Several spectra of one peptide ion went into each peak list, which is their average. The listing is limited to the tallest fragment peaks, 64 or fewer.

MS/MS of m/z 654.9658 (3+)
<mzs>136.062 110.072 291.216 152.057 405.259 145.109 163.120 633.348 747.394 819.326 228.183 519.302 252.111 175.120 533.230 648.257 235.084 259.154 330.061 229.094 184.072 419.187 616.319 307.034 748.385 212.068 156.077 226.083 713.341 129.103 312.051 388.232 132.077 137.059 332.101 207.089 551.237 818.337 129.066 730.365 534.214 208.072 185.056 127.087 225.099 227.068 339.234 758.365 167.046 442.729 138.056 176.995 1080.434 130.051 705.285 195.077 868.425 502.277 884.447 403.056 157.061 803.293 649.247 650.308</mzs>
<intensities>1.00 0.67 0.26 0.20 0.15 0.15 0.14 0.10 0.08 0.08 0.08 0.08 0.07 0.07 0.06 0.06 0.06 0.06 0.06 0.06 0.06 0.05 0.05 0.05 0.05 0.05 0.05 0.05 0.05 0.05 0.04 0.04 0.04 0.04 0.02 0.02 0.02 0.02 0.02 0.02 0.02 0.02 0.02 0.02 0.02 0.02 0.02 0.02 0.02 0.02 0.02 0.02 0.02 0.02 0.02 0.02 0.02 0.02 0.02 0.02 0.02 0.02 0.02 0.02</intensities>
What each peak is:
291.22  y1 +K(+144.10)
405.26  y2 +N
519.30  y3 +N
633.35  y4 +N
747.39  y5 +N
884.45  y6 +H
442.73  y6++
259.15  b1 +(+144.10)-N
419.19  b2 +C(+57.02)
533.23  b3 +N
818.34  b6 +NGN
388.23  y2-NH3
502.28  y3-NH3
616.32  y4-NH3
730.37  y5-NH3
650.31  y10-NH3++
110.07  immonium H
145.11  cleaved tag
748.39  y5 isotope
Suggested sequence: (+144.10)-NC(+57.02)NNGNFNHNNNNK(+144.10) (confident, 99%)
PTMs: an iTRAQ 4-plex tag on the N-terminus, carbamidomethylation on C2 and an iTRAQ 4-plex tag on K14 | Chemical formula: C72[13C]6H119N29[15N]2O27S | Share of listed intensity explained: 41% | Bonds covered: 10 of 13

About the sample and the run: Species: Plasmodium falciparum. Fragmentation: HCD.